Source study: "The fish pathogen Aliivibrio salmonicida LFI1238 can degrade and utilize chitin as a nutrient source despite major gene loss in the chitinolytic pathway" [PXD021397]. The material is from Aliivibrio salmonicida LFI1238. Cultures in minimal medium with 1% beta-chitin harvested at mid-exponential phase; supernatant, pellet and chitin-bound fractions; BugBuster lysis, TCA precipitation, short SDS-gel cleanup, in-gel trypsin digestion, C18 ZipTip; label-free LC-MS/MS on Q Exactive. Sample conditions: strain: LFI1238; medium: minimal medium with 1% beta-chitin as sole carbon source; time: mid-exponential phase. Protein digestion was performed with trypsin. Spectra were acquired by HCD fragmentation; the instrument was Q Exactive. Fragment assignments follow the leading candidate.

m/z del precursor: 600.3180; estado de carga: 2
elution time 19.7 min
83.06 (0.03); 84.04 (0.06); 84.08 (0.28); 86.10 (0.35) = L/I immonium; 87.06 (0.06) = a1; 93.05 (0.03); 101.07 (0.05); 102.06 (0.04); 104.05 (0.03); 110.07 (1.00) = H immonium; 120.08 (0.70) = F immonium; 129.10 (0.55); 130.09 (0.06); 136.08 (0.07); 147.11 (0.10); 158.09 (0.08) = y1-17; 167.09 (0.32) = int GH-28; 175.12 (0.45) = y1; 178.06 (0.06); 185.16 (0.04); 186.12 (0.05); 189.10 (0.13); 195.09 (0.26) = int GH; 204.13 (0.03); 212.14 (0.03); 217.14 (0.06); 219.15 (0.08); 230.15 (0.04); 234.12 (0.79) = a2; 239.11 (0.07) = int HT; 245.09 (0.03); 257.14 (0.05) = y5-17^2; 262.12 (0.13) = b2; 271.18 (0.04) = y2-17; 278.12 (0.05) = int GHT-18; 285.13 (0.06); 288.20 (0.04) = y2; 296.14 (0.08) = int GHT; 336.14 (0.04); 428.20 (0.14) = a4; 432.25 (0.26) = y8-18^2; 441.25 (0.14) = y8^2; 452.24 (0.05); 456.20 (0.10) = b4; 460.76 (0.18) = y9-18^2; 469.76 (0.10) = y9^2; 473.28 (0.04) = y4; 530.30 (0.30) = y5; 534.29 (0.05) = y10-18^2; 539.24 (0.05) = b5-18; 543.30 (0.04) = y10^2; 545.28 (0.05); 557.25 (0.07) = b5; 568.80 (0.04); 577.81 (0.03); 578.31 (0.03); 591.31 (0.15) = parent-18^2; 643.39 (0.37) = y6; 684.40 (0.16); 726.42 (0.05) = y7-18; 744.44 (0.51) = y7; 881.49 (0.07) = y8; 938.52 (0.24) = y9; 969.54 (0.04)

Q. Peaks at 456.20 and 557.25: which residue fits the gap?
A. The match is threonine (T): gap 101.05, residue mass 101.05.

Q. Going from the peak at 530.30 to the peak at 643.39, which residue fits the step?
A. A residue mass of 113.08, that of leucine or isoleucine (L/I), matches the observed gap of 113.09.

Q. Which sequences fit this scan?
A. [+57.0215]-GFGHTLGNALR (0.85) or another sequence or form (0.15)

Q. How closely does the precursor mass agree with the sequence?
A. Compared with the calculated m/z (600.3176), the error amounts to +0.6 ppm.

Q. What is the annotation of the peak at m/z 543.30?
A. Ion: y10^2. m/z: 543.30. Corresponds to the last 10 residues (FGHTLGNALR), charge 2+.

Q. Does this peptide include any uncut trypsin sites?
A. Zero missed sites.